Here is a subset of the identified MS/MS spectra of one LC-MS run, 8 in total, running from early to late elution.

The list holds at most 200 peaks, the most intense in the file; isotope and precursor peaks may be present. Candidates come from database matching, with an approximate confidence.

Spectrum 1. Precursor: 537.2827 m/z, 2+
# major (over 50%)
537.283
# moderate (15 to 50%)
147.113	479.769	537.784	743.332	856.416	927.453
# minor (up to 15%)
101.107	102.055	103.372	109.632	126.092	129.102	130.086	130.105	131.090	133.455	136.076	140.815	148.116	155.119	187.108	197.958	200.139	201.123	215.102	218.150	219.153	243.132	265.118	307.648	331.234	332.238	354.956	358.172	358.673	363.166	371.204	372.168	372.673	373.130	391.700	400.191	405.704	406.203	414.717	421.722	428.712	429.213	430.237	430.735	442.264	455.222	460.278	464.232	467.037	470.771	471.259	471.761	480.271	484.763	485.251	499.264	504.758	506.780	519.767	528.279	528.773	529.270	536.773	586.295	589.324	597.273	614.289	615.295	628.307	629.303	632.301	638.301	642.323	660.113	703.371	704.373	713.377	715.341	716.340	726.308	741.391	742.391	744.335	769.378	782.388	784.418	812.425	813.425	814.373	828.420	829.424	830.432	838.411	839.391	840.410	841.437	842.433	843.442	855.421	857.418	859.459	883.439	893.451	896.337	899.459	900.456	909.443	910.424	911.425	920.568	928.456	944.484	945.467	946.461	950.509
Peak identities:
immonium K	101.107
immonium E	102.055
y1-H2O	129.102
y1-NH3	130.086
y1-H2O isotope	130.105
y1-NH3 isotope	131.090
y1	147.113
y1 isotope	148.116
a2	187.108
y2-H2O	200.139
y2-NH3	201.123
b2	215.102
y2	218.150
y2 isotope	219.153
internal EL	243.132
b5++	307.648
y3	331.234
y3 isotope	332.238
b6-H2O++	363.166
b3	371.204
b6++	372.168
b6++ isotope	372.673
internal RNE	400.191
y7-NH3++	421.722
b7++	428.712
b7++ isotope	429.213
y7++	430.237
y7++ isotope	430.735
y4-H2O	442.264
b8-H2O++	455.222
y4	460.278
b8++	464.232
y8-NH3++	471.259
y8-NH3++ isotope	471.761
y8++	479.769
y8++ isotope	480.271
b4	485.251
internal VRNE	499.264
prec-H2O++	528.279
prec-NH3++	528.773
prec-NH3++ isotope	529.270
prec++	537.283
prec++ isotope	537.784
a5	586.295
y5	589.324
b5	614.289
b5 isotope	615.295
a6	715.341
a6 isotope	716.340
b6-NH3	726.308
b6	743.332
b6 isotope	744.335
a7	828.420
a7 isotope	829.424
a7 2nd isotope	830.432
b7-H2O	838.411
b7-NH3	839.391
y7-NH3	842.433
y7-NH3 isotope	843.442
b7	856.416
b7 isotope	857.418
y7	859.459
a8	899.459
a8 isotope	900.456
b8-H2O	909.443
b8-NH3	910.424
b8-NH3 isotope	911.425
b8	927.453
b8 isotope	928.456
Suggested sequence: DVRNEELAK
Assignment confidence: high
Close rivals: none

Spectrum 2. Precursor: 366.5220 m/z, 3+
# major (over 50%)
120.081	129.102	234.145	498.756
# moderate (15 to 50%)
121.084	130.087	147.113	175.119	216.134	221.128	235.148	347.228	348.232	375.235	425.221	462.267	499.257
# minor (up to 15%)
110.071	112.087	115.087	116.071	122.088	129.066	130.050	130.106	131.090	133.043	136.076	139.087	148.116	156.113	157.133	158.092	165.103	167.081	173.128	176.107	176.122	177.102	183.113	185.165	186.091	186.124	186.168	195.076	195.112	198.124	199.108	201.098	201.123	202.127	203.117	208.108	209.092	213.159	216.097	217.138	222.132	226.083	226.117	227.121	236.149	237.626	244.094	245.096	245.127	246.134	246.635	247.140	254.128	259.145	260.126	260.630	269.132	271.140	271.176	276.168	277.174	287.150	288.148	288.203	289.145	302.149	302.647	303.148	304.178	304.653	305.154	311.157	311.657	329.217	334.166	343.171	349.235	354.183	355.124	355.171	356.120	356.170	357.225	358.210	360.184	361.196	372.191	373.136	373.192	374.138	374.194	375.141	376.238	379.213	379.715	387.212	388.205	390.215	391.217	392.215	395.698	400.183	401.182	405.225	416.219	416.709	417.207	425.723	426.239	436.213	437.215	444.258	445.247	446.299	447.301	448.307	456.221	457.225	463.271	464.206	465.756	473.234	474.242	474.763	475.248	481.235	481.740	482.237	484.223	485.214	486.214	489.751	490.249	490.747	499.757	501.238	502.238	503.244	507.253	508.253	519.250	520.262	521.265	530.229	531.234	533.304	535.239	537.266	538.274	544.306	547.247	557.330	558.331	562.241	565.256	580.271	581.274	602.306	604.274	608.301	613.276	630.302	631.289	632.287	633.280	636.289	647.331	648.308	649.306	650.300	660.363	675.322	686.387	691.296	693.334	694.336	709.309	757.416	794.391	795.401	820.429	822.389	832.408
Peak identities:
immonium R-NH3	112.087
immonium F	120.081
immonium F isotope	121.084
immonium F 2nd isotope	122.088
immonium C(cam)	133.043
y1-NH3	158.092
internal SL-CO	173.128
y1	175.119
y1 isotope	176.122
internal SL-H2O	183.113
internal SL	201.123
internal SL isotope	202.127
b3++	203.117
a2	221.128
a2 isotope	222.132
y2-NH3	271.176
y2	288.203
internal FR	304.178
y3-H2O	357.225
y3-NH3	358.210
y3	375.235
y3 isotope	376.238
b3-H2O	387.212
b3	405.225
y7-H2O++	416.219
y7-NH3++	416.709
y7++	425.221
y7++ isotope	425.723
y4-H2O	444.258
y4	462.267
y4 isotope	463.271
internal FRC[Carbamidomethyl]	464.206
y8-H2O++	489.751
y8-H2O++ isotope	490.249
y8-H2O++ 2nd isotope	490.747
y8++	498.756
y8++ isotope	499.257
y8++ 2nd isotope	499.757
y5	533.304
b4-H2O	547.247
b4	565.256
a5	608.301
b5	636.289
y6-H2O	675.322
y6	693.334
y6 isotope	694.336
y7-NH3	832.408
Suggested sequence: TFRC[Carbamidomethyl]ASSLR
Assignment confidence: high
Close rivals: none

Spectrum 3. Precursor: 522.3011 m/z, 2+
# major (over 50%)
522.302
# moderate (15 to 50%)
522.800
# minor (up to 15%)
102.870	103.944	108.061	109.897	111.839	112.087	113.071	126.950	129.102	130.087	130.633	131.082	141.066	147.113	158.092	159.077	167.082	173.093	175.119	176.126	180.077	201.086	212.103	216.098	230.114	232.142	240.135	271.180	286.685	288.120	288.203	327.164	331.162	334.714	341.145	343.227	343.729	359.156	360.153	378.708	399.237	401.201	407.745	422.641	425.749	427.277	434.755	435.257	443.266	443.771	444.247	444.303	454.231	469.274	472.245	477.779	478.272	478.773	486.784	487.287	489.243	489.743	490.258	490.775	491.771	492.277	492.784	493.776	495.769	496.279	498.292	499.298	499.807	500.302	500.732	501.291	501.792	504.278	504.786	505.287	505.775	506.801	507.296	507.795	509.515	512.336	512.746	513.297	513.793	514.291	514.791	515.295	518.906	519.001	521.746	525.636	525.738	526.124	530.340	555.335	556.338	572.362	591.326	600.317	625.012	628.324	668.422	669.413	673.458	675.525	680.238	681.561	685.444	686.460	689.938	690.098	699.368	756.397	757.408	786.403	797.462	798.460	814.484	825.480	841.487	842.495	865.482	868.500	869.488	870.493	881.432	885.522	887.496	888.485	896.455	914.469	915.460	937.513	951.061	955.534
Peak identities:
immonium R-NH3	112.087
a2	131.082
b2-H2O	141.066
y1-NH3	158.092
b2	159.077
internal AE-CO	173.093
y1	175.119
internal AE	201.086
b3-H2O	212.103
b3	230.114
y2-NH3	271.180
y4++	286.685
internal SAE	288.120
y2	288.203
a4	331.162
y5-NH3++	334.714
b4-H2O	341.145
y5++	343.227
y5++ isotope	343.729
b4	359.156
b7++	378.708
y6-NH3++	399.237
internal SAEI	401.201
y6++	407.745
y3-NH3	427.277
y7-NH3++	434.755
y7-NH3++ isotope	435.257
y7++	443.266
y7++ isotope	443.771
a5	444.247
y3	444.303
b5-H2O	454.231
b5	472.245
y8-H2O++	477.779
y8-NH3++	478.272
y8-NH3++ isotope	478.773
y8++	486.784
y8++ isotope	487.287
prec-H2O++	513.297
prec++	522.302
prec++ isotope	522.800
y4-NH3	555.335
y4-NH3 isotope	556.338
y4	572.362
y5-NH3	668.422
y5	685.444
b7	756.397
y6-NH3	797.462
y6-NH3 isotope	798.460
y6	814.484
a8	841.487
a8 isotope	842.495
y7-NH3	868.500
b8	869.488
b8 isotope	870.493
y7	885.522
y8-NH3	955.534
Suggested sequence: ASAEIQRLR
Assignment confidence: high
Close rivals: none

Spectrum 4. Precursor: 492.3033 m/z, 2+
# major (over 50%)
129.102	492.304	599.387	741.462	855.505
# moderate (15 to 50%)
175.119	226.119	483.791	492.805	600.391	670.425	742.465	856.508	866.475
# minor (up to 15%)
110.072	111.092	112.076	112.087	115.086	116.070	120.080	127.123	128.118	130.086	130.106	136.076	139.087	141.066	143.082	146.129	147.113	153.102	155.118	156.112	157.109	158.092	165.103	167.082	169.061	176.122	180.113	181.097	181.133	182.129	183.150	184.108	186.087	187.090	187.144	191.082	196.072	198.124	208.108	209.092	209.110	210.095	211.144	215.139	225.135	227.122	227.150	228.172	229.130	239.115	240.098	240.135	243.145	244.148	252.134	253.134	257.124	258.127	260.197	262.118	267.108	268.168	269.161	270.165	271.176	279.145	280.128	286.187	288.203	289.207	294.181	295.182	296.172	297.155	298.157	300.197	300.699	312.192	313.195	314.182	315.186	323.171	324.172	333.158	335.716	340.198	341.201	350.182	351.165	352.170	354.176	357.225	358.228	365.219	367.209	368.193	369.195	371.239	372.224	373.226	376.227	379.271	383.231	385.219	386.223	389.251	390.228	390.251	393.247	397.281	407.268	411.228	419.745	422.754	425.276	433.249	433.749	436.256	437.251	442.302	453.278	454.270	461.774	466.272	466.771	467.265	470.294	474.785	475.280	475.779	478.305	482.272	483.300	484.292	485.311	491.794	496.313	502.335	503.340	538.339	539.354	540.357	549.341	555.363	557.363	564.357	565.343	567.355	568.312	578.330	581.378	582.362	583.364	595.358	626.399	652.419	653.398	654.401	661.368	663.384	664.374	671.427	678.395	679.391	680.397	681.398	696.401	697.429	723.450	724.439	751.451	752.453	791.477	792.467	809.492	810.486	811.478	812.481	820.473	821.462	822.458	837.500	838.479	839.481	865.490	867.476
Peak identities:
immonium R-NH3	112.087
internal AA-CO	115.086
internal AA	143.082
y1-H2O	157.109
y1-NH3	158.092
y1	175.119
y1 isotope	176.122
internal PL-CO	183.150
b4-H2O++	184.108
internal NA	186.087
internal NA isotope	187.090
internal LT-CO	187.144
internal PL	211.144
internal LT	215.139
b2-H2O	225.135
b2-NH3	226.119
b2-NH3 isotope	227.122
internal AAP	240.135
b2	243.145
b2 isotope	244.148
internal NAA	257.124
internal NAA isotope	258.127
y2-NH3	271.176
a3	286.187
y2	288.203
y2 isotope	289.207
internal PLT-H2O	294.181
internal PLT-H2O isotope	295.182
b3-H2O	296.172
b3-NH3	297.155
b3-NH3 isotope	298.157
y5++	300.197
y5++ isotope	300.699
internal PLT	312.192
internal PLT isotope	313.195
b3	314.182
b3 isotope	315.186
y6++	335.716
internal NAAP	354.176
a4	357.225
a4 isotope	358.228
b4-H2O	367.209
b4-NH3	368.193
b4-NH3 isotope	369.195
y3-H2O	371.239
y3-NH3	372.224
y3-NH3 isotope	373.226
internal APLT	383.231
b4	385.219
b4 isotope	386.223
y3	389.251
y3 isotope	390.251
y8-NH3++	419.745
internal PLTI	425.276
b5	482.272
prec-H2O++	483.300
prec-NH3++	483.791
prec-NH3++ isotope	484.292
y4-NH3	485.311
prec++	492.304
prec++ isotope	492.805
y4	502.335
y4 isotope	503.340
b6-NH3	578.330
y5-H2O	581.378
y5-NH3	582.362
y5-NH3 isotope	583.364
b6	595.358
y5	599.387
y5 isotope	600.391
y6-H2O	652.419
y6-NH3	653.398
y6-NH3 isotope	654.401
y6	670.425
y6 isotope	671.427
b7-H2O	678.395
b7	696.401
y7-H2O	723.450
y7-NH3	724.439
y7	741.462
y7 isotope	742.465
b8-H2O	791.477
b8-NH3	792.467
b8	809.492
y8-H2O	837.500
y8-NH3	838.479
y8-NH3 isotope	839.481
y8	855.505
y8 isotope	856.508
Suggested sequence: KNAAPLTIR
Assignment confidence: high
Close rivals: none

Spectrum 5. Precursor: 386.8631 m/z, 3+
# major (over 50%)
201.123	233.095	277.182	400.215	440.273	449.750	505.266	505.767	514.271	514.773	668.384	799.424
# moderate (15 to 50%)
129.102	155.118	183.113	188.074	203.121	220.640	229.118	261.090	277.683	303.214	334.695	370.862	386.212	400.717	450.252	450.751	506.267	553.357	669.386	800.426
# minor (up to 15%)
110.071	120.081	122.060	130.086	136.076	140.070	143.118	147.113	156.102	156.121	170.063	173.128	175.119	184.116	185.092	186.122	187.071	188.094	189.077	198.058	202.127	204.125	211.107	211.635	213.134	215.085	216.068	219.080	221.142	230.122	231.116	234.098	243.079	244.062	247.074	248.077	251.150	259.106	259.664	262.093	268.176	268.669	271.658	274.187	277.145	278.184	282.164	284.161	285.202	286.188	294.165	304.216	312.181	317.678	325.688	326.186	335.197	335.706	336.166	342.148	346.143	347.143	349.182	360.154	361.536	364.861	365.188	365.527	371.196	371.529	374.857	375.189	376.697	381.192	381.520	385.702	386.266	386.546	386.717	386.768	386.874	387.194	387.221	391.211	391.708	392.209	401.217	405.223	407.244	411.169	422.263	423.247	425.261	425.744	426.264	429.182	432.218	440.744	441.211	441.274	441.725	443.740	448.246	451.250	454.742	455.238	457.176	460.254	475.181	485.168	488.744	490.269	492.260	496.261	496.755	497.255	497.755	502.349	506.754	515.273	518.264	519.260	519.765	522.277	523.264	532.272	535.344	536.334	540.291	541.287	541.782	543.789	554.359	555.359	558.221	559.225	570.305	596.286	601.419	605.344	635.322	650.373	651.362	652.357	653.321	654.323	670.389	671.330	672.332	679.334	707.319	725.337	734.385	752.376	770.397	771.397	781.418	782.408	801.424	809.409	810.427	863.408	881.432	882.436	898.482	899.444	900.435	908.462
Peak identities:
immonium H	110.071
y1-H2O	129.102
y1-NH3	130.086
y1	147.113
internal EV-CO	201.123
internal EV-CO isotope	202.127
internal VM-CO	203.121
internal VM-CO isotope	204.125
internal EV-H2O	211.107
internal MD-CO	219.080
y3++	220.640
y3++ isotope	221.142
internal EV	229.118
internal EV isotope	230.122
internal VM	231.116
a2	233.095
a2 isotope	234.098
b2-H2O	243.079
internal MD	247.074
internal MD isotope	248.077
internal LH	251.150
b2	261.090
b2 isotope	262.093
y4-NH3++	268.669
y4++	277.182
y4++ isotope	277.683
y4++ 2nd isotope	278.184
y2-H2O	285.202
y2-NH3	286.188
internal HR	294.165
y2	303.214
y2 isotope	304.216
y5-H2O++	325.688
y5++	334.695
y5++ isotope	335.197
b3-H2O	342.148
internal VMD	346.143
internal VMD isotope	347.143
prec-NH3+++	381.192
y6-H2O++	391.211
y6++	400.215
y6++ isotope	400.717
y6++ 2nd isotope	401.217
y3-H2O	422.263
y3-NH3	423.247
y3	440.273
y7-H2O++	440.744
y3 isotope	441.274
y7++	449.750
y7++ isotope	450.252
y7++ 2nd isotope	450.751
y7++ 3rd isotope	451.250
y8-H2O++	505.266
y8-H2O++ isotope	505.767
y8-H2O++ 2nd isotope	506.267
y8++	514.271
y8++ isotope	514.773
y8++ 2nd isotope	515.273
internal DLHR	522.277
y4-H2O	535.344
y4-NH3	536.334
y4	553.357
y4 isotope	554.359
y4 2nd isotope	555.359
y5-H2O	650.373
y5-NH3	651.362
y5	668.384
y5 isotope	669.386
y5 2nd isotope	670.389
y6-H2O	781.418
y6	799.424
y6 isotope	800.426
y6 2nd isotope	801.424
Suggested sequence: MEVMDLHRK
Assignment confidence: high
Close rivals: none

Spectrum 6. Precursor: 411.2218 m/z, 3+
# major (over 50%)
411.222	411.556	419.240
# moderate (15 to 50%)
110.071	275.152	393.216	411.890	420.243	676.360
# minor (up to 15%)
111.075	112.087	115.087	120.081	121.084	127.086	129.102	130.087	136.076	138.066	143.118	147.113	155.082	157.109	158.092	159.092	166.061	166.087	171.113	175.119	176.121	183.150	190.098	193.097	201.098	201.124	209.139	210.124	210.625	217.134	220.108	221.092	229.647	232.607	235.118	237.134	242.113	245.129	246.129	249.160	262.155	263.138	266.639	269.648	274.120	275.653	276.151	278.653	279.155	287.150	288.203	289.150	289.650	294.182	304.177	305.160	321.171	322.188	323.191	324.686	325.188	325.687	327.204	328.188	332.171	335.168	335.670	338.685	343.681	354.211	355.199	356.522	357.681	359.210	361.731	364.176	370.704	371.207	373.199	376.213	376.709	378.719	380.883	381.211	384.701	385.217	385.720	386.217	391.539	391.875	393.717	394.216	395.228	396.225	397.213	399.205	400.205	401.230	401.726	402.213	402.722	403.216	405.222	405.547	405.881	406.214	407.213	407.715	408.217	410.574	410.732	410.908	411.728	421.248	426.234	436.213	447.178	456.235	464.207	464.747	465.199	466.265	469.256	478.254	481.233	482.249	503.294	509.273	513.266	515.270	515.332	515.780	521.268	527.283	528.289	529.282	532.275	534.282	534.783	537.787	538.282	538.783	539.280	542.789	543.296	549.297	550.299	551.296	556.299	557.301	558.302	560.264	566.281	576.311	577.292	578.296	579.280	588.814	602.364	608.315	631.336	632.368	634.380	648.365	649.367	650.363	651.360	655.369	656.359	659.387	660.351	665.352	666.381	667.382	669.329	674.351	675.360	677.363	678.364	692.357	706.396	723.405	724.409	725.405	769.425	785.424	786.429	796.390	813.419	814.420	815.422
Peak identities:
immonium H	110.071
immonium H isotope	111.075
immonium R-NH3	112.087
immonium F	120.081
immonium F isotope	121.084
y1-H2O	157.109
y1-NH3	158.092
y1	175.119
y1 isotope	176.121
internal VH-CO	209.139
y3++	210.124
y3++ isotope	210.625
internal PF-CO	217.134
b3++	232.607
internal HP	235.118
internal VH	237.134
internal PF	245.129
internal C[Carbamidomethyl]I-CO	246.129
internal C[Carbamidomethyl]I	274.120
y4++	278.653
y4++ isotope	279.155
b2-NH3	287.150
b4++	289.150
b4++ isotope	289.650
b2	304.177
y2-NH3	305.160
y2	322.188
y2 isotope	323.191
y5++	328.188
b5++	338.685
y6-NH3++	376.213
y3-H2O	401.230
y3-NH3	402.213
y3-NH3 isotope	403.216
prec-H2O+++	405.222
prec-NH3+++	405.547
prec-NH3+++ isotope	405.881
prec-NH3+++ 2nd isotope	406.214
b6++	407.213
b6++ isotope	407.715
b6++ 2nd isotope	408.217
prec+++	411.222
prec+++ isotope	411.556
prec+++ 2nd isotope	411.890
y3	419.240
y3 isotope	420.243
y3 2nd isotope	421.248
a3	436.213
b3-NH3	447.178
y7-NH3++	456.235
b3	464.207
y7++	464.747
y8-NH3++	534.282
y8-NH3++ isotope	534.783
a4	549.297
a4 isotope	550.299
y4	556.299
y4 isotope	557.301
y4 2nd isotope	558.302
b4-NH3	560.264
b4	577.292
b4 isotope	578.296
a5	648.365
a5 isotope	649.367
y5	655.369
b5	676.360
b5 isotope	677.363
b5 2nd isotope	678.364
a6	785.424
a6 isotope	786.429
b6-NH3	796.390
b6	813.419
b6 isotope	814.420
b6 2nd isotope	815.422
Suggested sequence: FRC[Carbamidomethyl]IVHPFR
Assignment confidence: high
Close rivals: none

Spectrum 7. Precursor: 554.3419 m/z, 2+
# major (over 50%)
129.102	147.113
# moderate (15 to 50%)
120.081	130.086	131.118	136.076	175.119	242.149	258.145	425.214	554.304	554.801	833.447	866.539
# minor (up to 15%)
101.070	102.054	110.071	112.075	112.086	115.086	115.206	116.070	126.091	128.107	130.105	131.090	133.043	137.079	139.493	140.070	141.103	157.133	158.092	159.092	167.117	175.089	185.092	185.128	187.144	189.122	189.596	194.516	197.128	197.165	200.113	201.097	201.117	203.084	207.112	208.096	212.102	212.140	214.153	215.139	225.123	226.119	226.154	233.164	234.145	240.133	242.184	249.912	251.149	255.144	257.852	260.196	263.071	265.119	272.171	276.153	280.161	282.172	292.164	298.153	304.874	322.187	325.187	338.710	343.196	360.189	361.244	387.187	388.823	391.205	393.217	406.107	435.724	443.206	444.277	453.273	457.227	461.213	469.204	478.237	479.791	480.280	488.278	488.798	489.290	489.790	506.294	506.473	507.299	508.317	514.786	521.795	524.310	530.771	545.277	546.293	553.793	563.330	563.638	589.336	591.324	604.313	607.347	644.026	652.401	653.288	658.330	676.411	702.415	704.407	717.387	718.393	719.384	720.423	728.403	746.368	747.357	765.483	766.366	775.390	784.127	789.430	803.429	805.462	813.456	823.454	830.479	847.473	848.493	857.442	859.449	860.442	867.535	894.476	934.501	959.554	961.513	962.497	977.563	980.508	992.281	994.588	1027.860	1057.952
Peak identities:
immonium Q	101.070
y1-H2O	129.102
y1-NH3	130.086
y1-H2O isotope	130.105
y1-NH3 isotope	131.090
immonium Y	136.076
immonium Y isotope	137.079
y1	147.113
a2	214.153
b2-NH3	225.123
b2	242.149
y2-H2O	242.184
y2	260.196
b3-H2O	325.187
b3	343.196
y3	361.244
y8-H2O++	488.798
y8-NH3++	489.290
y8-NH3++ isotope	489.790
y4-H2O	506.294
y4-H2O isotope	507.299
y4	524.310
y5	652.401
y6	765.483
b7-H2O	830.479
b7	848.493
y7	866.539
y7 isotope	867.535
y8-NH3	977.563
y8	994.588
Suggested sequence: IQTLKYTIK
Assignment confidence: high
Close rivals: none

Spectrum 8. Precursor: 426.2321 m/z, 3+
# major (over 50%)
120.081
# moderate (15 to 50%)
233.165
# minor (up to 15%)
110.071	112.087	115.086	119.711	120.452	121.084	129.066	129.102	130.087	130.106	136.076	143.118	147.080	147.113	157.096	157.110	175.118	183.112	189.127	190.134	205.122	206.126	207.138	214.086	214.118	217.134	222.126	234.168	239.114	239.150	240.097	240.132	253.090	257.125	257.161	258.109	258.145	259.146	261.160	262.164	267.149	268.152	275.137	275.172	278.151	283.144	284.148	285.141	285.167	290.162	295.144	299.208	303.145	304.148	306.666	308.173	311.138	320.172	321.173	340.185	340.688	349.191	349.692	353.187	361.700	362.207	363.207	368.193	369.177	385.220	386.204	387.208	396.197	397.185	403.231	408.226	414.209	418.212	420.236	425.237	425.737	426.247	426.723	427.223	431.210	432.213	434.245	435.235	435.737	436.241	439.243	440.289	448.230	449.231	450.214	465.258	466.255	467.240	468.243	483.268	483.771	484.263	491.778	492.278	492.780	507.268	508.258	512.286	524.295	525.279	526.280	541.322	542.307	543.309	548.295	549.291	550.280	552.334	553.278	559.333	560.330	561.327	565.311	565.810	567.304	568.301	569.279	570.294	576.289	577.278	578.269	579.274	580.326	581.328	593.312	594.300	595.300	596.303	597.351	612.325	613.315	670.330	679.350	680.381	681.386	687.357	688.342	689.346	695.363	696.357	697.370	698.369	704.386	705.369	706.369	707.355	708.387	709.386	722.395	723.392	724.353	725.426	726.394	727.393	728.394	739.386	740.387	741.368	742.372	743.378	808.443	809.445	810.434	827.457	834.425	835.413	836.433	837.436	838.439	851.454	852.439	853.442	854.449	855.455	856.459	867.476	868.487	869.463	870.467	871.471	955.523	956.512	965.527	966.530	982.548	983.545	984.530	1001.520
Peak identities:
immonium R-NH3	112.087
immonium F	120.081
immonium F isotope	121.084
y1-H2O	129.102
y1-NH3	130.087
y1-H2O isotope	130.106
immonium Y	136.076
y1	147.113
internal FL-CO	233.165
internal FL-CO isotope	234.168
internal QQ	257.125
y2-H2O	257.161
y2-NH3	258.145
y2-NH3 isotope	259.146
internal FL	261.160
internal FL isotope	262.164
a2	267.149
a2 isotope	268.152
y2	275.172
internal FY-CO	283.144
internal FY-CO isotope	284.148
internal RQ	285.167
b2	295.144
internal FY	311.138
internal YR	320.172
internal YR isotope	321.173
y5-NH3++	353.187
y5++	361.700
y3-H2O	385.220
y3-NH3	386.204
y3-NH3 isotope	387.208
y3	403.231
b3	408.226
y6++	435.235
y6++ isotope	435.737
y6++ 2nd isotope	436.241
internal YRQ	448.230
internal YRQ isotope	449.231
internal FYR	467.240
internal FYR isotope	468.243
y7-NH3++	483.268
y7-NH3++ isotope	483.771
y7++	491.778
y7++ isotope	492.278
y7++ 2nd isotope	492.780
y4-H2O	541.322
y4-NH3	542.307
y4-NH3 isotope	543.309
y4	559.333
y8++	565.311
y8++ isotope	565.810
internal YRQQ	576.289
internal LFYR	580.326
internal LFYR isotope	581.328
internal FYRQ	595.300
internal FYRQ isotope	596.303
y5-NH3	705.369
y5-NH3 isotope	706.369
y5	722.395
y5 isotope	723.392
y6-NH3	852.439
y6-NH3 isotope	853.442
y6-NH3 2nd isotope	854.449
y6-NH3 3rd isotope	855.455
y6	869.463
y6 isotope	870.467
y6 2nd isotope	871.471
y7-NH3	965.527
y7-NH3 isotope	966.530
y7	982.548
y7 isotope	983.545
Suggested sequence: FFLFYRQQK
Assignment confidence: high
Close rivals: none

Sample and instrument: Sample conditions: run type: standard. Fragmentation was done with HCD. Origin: chemical peptide synthesis.